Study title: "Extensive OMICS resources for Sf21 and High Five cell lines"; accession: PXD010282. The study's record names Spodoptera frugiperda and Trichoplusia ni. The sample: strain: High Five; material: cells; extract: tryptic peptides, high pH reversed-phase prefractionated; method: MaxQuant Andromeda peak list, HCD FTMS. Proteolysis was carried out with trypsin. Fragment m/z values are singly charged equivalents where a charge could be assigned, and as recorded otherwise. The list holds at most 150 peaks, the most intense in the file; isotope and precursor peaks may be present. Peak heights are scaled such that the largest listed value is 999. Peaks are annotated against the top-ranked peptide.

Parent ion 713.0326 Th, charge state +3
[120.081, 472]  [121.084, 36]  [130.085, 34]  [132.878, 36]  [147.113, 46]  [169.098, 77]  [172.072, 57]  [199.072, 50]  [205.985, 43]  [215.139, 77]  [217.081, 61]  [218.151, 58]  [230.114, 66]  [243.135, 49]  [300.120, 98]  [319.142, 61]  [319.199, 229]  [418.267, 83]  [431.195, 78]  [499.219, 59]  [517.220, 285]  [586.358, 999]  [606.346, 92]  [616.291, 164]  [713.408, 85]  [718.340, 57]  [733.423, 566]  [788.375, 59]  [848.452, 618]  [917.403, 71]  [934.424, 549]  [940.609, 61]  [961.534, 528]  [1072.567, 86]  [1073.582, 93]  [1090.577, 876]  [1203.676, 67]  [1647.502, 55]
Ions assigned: imm(F) (120.081) | imm(F) 13C (121.084) | y1-NH3 (130.085) | y1 (147.113) | PA internal (169.098) | GN internal (172.072) | b2-H2O (199.072) | IE-CO internal (215.139) | b2 (217.081) | y2 (218.151) | TQ internal (230.114) | IE internal (243.135) | b3-H2O (300.120) | GNF internal (319.142) | y3 (319.199) | y4 (418.267) | DFPA internal (431.195) | b5-H2O (499.219) | b5 (517.220) | y6 (586.358) | b6 (616.291) | y7 (733.423) | y8 (848.452) | b9-NH3 (917.403) | b9 (934.424) | y9 (961.534) | y10-H2O (1072.567) | y10 (1090.577) | y11 (1203.676)
Peptide call: DTTQAVGNFIELDFPAVTAK (99%)
Modifications: none; Share of listed intensity explained: 92%; From protein: Leucine carboxyl methyltransferase 1 (LOC113500944, A0A7E5WAM0); Precursor neutral mass: 2136.076 Da; Order taken from the database: D1-T2, T3-A5, G7-F9, P15-A16